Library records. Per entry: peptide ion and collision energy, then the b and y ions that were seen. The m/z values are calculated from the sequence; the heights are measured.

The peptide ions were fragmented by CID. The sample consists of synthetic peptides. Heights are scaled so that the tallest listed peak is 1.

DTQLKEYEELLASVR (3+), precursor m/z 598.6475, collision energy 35
175.119,"0.02" <y1>
274.187,"0.09" <y2>
361.219,"0.48" <y3>
432.257,"1.00" <y4>
458.225,"0.06" <b4>
504.238,"0.02" <b8^2>
545.341,"0.48" <y5>
568.759,"0.20" <b9^2>
586.320,"0.07" <b5>
625.301,"0.80" <b10^2>
658.425,"0.09" <y6>
668.859,"0.04" <y11^2>
681.843,"1.00" <b11^2>
717.362,"0.59" <b12^2>
725.401,"0.04" <y12^2>
760.878,"0.20" <b13^2>
787.467,"0.09" <y7>
789.430,"0.04" <y13^2>
839.954,"0.02" <y14^2>
1007.468,"0.04" <b8>
1136.511,"0.11" <b9>
1249.595,"0.06" <b10>

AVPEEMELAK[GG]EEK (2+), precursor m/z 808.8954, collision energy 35
405.198,"0.01" <y3>
647.336,"0.04" <y4>
718.373,"0.04" <y5>
723.843,"1.00" <y11^2>
786.334,"0.01" <b7>
831.457,"0.02" <y6>
899.418,"0.01" <b8>
960.500,"0.02" <y7>
970.455,"0.02" <b9>
1091.540,"0.02" <y8>
1212.593,"0.01" <b10>
1220.583,"0.01" <y9>
1446.678,"0.02" <y11>

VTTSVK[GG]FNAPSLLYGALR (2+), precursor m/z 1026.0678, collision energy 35
359.240,"0.01" <y3>
389.203,"0.01" <b4>
416.262,"0.09" <y4>
488.271,"0.03" <b5>
495.293,"0.01" <y9^2>
531.783,"0.01" <b9^2>
579.325,"0.15" <y5>
580.309,"0.03" <b10^2>
587.833,"0.01" <y11^2>
623.825,"0.01" <b11^2>
661.367,"0.01" <y12^2>
692.409,"0.13" <y6>
730.409,"0.11" <b6>
782.436,"0.15" <y13^2>
805.493,"0.05" <y7>
818.441,"0.01" <b14^2>
831.970,"0.07" <y14^2>
846.951,"0.02" <b15^2>
875.486,"0.08" <y15^2>
877.478,"0.13" <b7>
882.470,"0.02" <b16^2>
892.525,"0.04" <y8>
926.010,"0.15" <y16^2>
939.012,"0.02" <b17^2>
976.534,"0.05" <y17^2>
989.578,"1.00" <y9>
991.521,"0.15" <b8>
1060.615,"0.30" <y10>
1062.558,"0.23" <b9>
1159.611,"0.01" <b10>
1174.658,"0.39" <y11>
1246.643,"0.02" <b11>
1321.726,"0.47" <y12>
1359.727,"0.03" <b12>
1472.811,"0.06" <b13>
1563.864,"0.20" <y13>
1635.874,"0.06" <b14>
1662.933,"0.02" <y14>
1763.933,"0.02" <b16>
1877.017,"0.04" <b17>

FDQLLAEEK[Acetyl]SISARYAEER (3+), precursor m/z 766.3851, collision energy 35
263.103,"0.02" <b2>
304.162,"0.02" <y2>
391.161,"0.07" <b3>
447.725,"0.04" <y7^2>
491.241,"0.08" <y8^2>
504.245,"0.07" <b4>
547.783,"0.03" <y9^2>
591.299,"0.07" <y10^2>
617.329,"0.11" <b5>
667.305,"0.01" <y5>
676.352,"0.06" <y11^2>
688.366,"0.05" <b6>
740.873,"0.14" <y12^2>
805.394,"0.35" <y13^2>
817.409,"0.02" <b7>
823.406,"0.01" <y6>
840.913,"1.00" <y14^2>
897.457,"0.67" <y15^2>
946.452,"0.01" <b8>
953.997,"0.28" <y16^2>
997.497,"0.02" <b17^2>
1018.026,"0.14" <y17^2>
1062.018,"0.06" <b18^2>
1075.540,"0.02" <y18^2>
1116.557,"0.02" <b9>

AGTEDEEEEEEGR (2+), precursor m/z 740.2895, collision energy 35
230.114,"0.03" <b3>
232.140,"0.18" <y2>
359.156,"0.07" <b4>
361.183,"0.39" <y3>
374.659,"0.04" <y6^2>
439.180,"0.05" <y7^2>
474.183,"0.12" <b5>
490.226,"0.57" <y4>
561.215,"0.01" <y9^2>
603.226,"0.13" <b6>
619.268,"1.00" <y5>
625.736,"0.27" <y10^2>
676.260,"0.35" <y11^2>
704.771,"0.22" <y12^2>
732.268,"0.40" <b7>
748.311,"0.70" <y6>
861.311,"0.66" <b8>
877.353,"0.86" <y7>
990.353,"0.16" <b9>
1006.396,"0.63" <y8>
1119.396,"0.11" <b10>
1121.423,"0.75" <y9>
1248.439,"0.17" <b11>
1250.465,"0.16" <y10>
1305.460,"0.03" <b12>
1351.513,"0.08" <y11>

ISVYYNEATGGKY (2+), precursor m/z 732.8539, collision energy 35
298.656,"0.02" <y6^2>
300.192,"0.06" <b3>
310.176,"0.11" <y2>
367.198,"0.10" <y3>
424.219,"0.28" <y4>
463.255,"0.16" <b4>
501.730,"0.02" <y9^2>
525.267,"0.43" <y5>
583.262,"0.11" <y10^2>
596.304,"0.27" <y6>
626.318,"0.14" <b5>
632.796,"0.61" <y11^2>
642.317,"0.37" <b12^2>
676.312,"0.13" <y12^2>
725.346,"0.14" <y7>
740.361,"0.05" <b6>
839.389,"0.60" <y8>
869.404,"0.11" <b7>
940.441,"0.15" <b8>
1002.453,"0.99" <y9>
1041.489,"0.09" <b9>
1098.510,"0.05" <b10>
1155.532,"0.14" <b11>
1165.516,"1.00" <y10>
1264.584,"0.30" <y11>
1283.627,"0.08" <b12>
1351.616,"0.12" <y12>

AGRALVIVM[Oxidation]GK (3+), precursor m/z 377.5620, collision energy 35
129.066,"0.07" <b2>
147.113,"0.04" <y1>
204.134,"0.02" <y2>
225.623,"0.13" <y4^2>
235.148,"0.09" <b5^2>
282.165,"1.00" <y5^2>
285.167,"0.74" <b3>
331.699,"0.18" <y6^2>
341.224,"0.69" <b7^2>
351.170,"0.18" <y3>
356.204,"0.03" <b4>
390.758,"0.04" <b8^2>
450.238,"0.99" <y4>
464.276,"0.04" <b9^2>
469.288,"0.23" <b5>
492.787,"0.23" <b10^2>
501.810,"0.25" <y9^2>
530.321,"0.02" <y10^2>
563.322,"0.85" <y5>
568.357,"0.70" <b6>
662.391,"0.07" <y6>
681.441,"0.08" <b7>

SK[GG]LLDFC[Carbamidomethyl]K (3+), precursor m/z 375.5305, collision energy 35
147.113,"0.02" <y1>
165.592,"0.01" <b2^2>
222.134,"0.04" <b3^2>
227.610,"0.08" <y3^2>
278.676,"0.29" <b4^2>
285.123,"0.19" <y4^2>
307.143,"0.05" <y2>
330.177,"0.20" <b2>
336.190,"0.28" <b5^2>
341.665,"0.38" <y5^2>
398.207,"0.52" <y6^2>
409.724,"0.01" <b6^2>
443.261,"0.42" <b3>
454.212,"0.26" <y3>
489.739,"0.02" <b7^2>
519.276,"0.01" <y7^2>
556.345,"0.09" <b4>
569.239,"1.00" <y4>
671.372,"0.02" <b5>
682.323,"0.10" <y5>
795.407,"0.01" <y6>